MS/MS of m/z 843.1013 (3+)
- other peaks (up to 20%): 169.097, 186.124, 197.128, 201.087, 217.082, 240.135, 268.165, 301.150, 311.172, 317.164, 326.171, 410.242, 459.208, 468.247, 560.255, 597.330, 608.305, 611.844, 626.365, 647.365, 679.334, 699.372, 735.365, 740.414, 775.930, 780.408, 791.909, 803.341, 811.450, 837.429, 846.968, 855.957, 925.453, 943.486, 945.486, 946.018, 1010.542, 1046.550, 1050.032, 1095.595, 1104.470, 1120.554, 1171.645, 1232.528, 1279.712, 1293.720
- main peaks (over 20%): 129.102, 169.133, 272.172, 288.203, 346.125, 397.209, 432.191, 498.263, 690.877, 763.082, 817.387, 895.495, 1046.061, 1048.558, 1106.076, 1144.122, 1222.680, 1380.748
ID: MGKDPITC[+71.0371]RPADLIKPGMEDLR (outside chance, 35%)
Measured neutral mass: 2526.282 Da
Assignments: 288.203 (y2+) | 301.150 (int GKD) | 317.164 (b3+) | 326.171 (int DPI) | 397.209 (int PADL) | 432.191 (b4+) | 735.365 (b13++) | 780.408 (y20+++) | 791.909 (b14++) | 817.387 (y7+) | 837.429 (parent-NH3+++) | 855.957 (b15++) | 943.486 (y16++) | 945.486 (y8+) | 1048.558 (y18++) | 1106.076 (y19++) | 1120.554 (b20++) | 1171.645 (y10+)

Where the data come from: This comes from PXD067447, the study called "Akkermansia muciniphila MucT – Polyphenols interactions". Sample origin: Akkermansia muciniphila ATCC BAA-835. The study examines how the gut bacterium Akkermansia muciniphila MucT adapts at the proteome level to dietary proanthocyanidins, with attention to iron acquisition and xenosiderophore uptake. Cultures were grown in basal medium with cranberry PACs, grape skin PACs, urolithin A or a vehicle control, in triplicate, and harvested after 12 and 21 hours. The sample: strain: MucT (ATCC BAA-835); material: cells; medium: basal medium; treatment: vehicle control; time: 12 h. Peptides were produced with trypsin as the protease. Precursors were fragmented using HCD; instrument: Orbitrap Exploris 480.